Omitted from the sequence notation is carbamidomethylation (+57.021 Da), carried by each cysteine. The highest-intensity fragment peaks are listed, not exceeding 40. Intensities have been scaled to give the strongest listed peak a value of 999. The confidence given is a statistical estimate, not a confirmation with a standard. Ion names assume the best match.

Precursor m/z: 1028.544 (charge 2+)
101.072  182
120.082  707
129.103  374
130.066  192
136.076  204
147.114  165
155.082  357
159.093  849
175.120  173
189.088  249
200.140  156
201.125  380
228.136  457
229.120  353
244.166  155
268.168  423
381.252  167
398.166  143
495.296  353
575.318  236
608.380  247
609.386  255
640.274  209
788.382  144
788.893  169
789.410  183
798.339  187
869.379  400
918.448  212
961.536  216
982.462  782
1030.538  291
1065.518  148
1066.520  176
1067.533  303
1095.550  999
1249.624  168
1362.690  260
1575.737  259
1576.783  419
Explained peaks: y9 (961.536), b6 (640.274), b8 (798.339), b9 (869.379), b10 (982.462), b11 (1095.550), b13 (1249.624), b14 (1362.690), b4-18 (398.166), internal-LPG (268.168), internal-ILPG (381.252), internal-PGLIN (495.296), internal-PGLINI (608.380), imm Q (101.072), imm F (120.082)
Shortlist:
- DAQTSHGTAILPGLINITSF, 0.90
PTMs: none
Chemical formula: C91H146N24O30
Theoretical neutral mass: 2055.0637 Da
Share of listed intensity explained: 44%
Protein: Pyrimidine-specific carbamoyl phosphate synthase-aspartate carbamoyl transferase (URA2, A0A1D8PTD1)
Residues: 1501-1520
Protein's organism: Candida albicans
Specificity: one end was not made by the enzyme

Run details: The sample was obtained from Candida albicans. Recorded for this sample: material: isolated mitochondria; extract: FASP trypsin digest. The peptides come from proteins digested with trypsin. Fragmentation was carried out by HCD, with LTQ Orbitrap Elite as the instrument.